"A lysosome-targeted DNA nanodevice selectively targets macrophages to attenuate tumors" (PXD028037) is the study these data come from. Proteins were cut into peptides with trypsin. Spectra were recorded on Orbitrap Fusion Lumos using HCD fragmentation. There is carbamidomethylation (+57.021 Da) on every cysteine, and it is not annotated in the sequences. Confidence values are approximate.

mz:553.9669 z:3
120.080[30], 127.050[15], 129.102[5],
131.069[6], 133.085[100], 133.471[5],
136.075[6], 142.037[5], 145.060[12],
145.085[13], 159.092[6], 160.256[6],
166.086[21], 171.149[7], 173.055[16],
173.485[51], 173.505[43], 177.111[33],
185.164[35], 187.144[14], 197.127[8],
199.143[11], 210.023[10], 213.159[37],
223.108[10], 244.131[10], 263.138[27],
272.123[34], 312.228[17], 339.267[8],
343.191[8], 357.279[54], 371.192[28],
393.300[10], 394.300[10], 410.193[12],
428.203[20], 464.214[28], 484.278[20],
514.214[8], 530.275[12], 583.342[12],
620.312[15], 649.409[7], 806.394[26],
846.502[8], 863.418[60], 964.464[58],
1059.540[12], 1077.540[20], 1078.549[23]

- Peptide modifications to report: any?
  None to report.

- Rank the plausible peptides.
  GDVVIVLTGWRPGSGF (prob. 0.99)

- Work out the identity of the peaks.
  imm F at 120.080 | a2 at 145.060 | imm W at 159.092 | y1 at 166.086 | VV-CO internal at 171.149 | b2 at 173.055 | VI-CO internal at 185.164 | VV internal at 199.143 | VI internal at 213.159 | y2 at 223.108 | a3 at 244.131 | b3 at 272.123 | VVI internal at 312.228 | b4 at 371.192 | y5 at 464.214 | b5 at 484.278 | y10-H2O²⁺ at 530.275 | b6 at 583.342 | y6 at 620.312 | y7 at 806.394 | y8 at 863.418 | y9 at 964.464 | y10-H2O at 1059.540 | y10 at 1077.540 | y10 M+1 at 1078.549

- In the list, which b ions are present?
  b2, b3, b4, b5 and b6.

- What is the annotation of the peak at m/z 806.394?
  Identity of m/z 806.394: y7 - the last 7 residues (WRPGSGF), charge 1+.

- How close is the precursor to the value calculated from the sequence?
  The computed m/z is 553.9666; the error is therefore +0.5 ppm.